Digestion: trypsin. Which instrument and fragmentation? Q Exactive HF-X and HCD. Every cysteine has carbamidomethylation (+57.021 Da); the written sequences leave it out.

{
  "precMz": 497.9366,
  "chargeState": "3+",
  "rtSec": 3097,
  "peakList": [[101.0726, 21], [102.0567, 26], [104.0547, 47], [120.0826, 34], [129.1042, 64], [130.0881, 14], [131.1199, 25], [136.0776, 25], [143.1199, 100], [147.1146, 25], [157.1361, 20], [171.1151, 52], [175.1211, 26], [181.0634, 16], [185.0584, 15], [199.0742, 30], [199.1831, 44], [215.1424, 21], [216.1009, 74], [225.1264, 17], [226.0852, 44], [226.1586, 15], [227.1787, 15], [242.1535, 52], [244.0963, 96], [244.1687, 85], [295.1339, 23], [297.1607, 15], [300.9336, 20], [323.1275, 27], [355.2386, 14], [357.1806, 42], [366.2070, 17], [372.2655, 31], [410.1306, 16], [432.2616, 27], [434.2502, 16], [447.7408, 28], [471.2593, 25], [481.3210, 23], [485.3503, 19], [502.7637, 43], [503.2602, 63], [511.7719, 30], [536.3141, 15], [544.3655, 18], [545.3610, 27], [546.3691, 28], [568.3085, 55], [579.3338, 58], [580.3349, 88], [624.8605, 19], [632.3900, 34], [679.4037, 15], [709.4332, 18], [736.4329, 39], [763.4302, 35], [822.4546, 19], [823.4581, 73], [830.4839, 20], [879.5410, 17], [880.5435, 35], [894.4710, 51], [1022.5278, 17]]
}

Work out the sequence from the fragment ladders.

From precursor m/z 497.9366 and charge 3+, the neutral mass comes to 1490.788 Da.

y series (read from the C-terminus; start 19.018, water plus a proton):
y1 147.1146: +128.0968 = K
y2 244.1687: +97.0541 = P
y3 372.2655: +128.0968 = K
y4 485.3503: +113.0848 = L/I
y5 632.3900: +147.0397 = M(+15.99)
y6 763.4302: +131.0402 = M
y7 894.4710: +131.0408 = M
y8 1022.5278: +128.0568 = Q
From the final y ion to the whole peptide (MH+): 469.27 = an unassigned stretch

From the N-terminus, the b series, with one proton (1.007) as its origin:
b2 244.0963: +243.0890 = a gap, perhaps D + Q, or E + N, or G + W
b3 357.1806: +113.0843 = L/I

The complement of y 1022.5278 lies 113.09 from b 357.1806: L/I

That gives [gap 243.0890]LLQMMM(ox)LKPK; these steps do not settle the rest. I and L are not distinguished.

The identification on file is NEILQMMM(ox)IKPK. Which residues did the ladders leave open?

243.0890 = NE (calculated 243.086)
The whole peptide comes to 1490.766 Da, against 1490.788 measured.

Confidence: good
Annotation: 101.07 is immonium Q, 102.06 is immonium E, 104.05 is immonium M, 129.10 is y1-H2O, 130.09 is y1-NH3, 147.11 is y1, 216.10 is a2, 226.09 is b2-H2O, 226.16 is y2-H2O, 244.10 is b2, 244.17 is y2, 355.24 is y3-NH3, 357.18 is b3, 372.27 is y3, 410.13 is internal MMM(ox), 447.74 is y7(2+), 485.35 is y4, 503.26 is y8-NH3(2+), 511.77 is y8(2+), 536.31 is y9-CH4SO(2+), 568.31 is y9(2+), 624.86 is y10(2+), 632.39 is y5, 763.43 is y6, 894.47 is y7, 1022.53 is y8